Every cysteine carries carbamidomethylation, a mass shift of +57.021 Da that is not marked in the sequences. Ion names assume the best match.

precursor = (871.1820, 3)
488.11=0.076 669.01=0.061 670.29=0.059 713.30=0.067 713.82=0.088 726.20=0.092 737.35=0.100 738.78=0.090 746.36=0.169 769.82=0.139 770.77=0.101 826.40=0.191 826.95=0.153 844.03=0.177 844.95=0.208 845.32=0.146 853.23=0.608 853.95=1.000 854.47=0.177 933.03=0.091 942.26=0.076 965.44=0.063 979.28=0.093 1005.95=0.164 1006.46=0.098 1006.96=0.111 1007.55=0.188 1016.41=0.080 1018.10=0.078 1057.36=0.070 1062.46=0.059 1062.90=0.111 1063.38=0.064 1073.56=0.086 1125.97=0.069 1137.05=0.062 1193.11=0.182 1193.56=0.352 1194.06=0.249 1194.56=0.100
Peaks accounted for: 1193.56 y21++, 826.40 y15++, 1005.95 y18++, 769.82 y14++ or b14-H2O++, 1062.90 y19++, 979.28 b18++, 933.03 y17++, 1073.56 b9+, 488.11 b4+, 670.29 y12++
What it could be:
1. IINFLFLVISIGLISSLLNTQHR (confidence 90%)
Formula: C123H203N31O31; Mass error: -0.7 ppm; Explained intensity: 22%; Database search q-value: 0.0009; Source protein: Non-classical export protein 2 (NCE102, Q12207); Location: 11-33; Species: Saccharomyces cerevisiae; Residues the ladder does not order: N3-F4, L7-V8, S10-I11, G12-L18, N19-R23

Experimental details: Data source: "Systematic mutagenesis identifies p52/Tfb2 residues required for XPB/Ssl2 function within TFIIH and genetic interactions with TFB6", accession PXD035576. The material is from Saccharomyces cerevisiae. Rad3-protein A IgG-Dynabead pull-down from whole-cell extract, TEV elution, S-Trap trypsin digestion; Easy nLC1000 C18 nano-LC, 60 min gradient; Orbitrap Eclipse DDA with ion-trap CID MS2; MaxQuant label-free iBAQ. Enzyme: trypsin. The data come from Orbitrap Eclipse. Expect fragment mass errors of up to 0.5 m/z.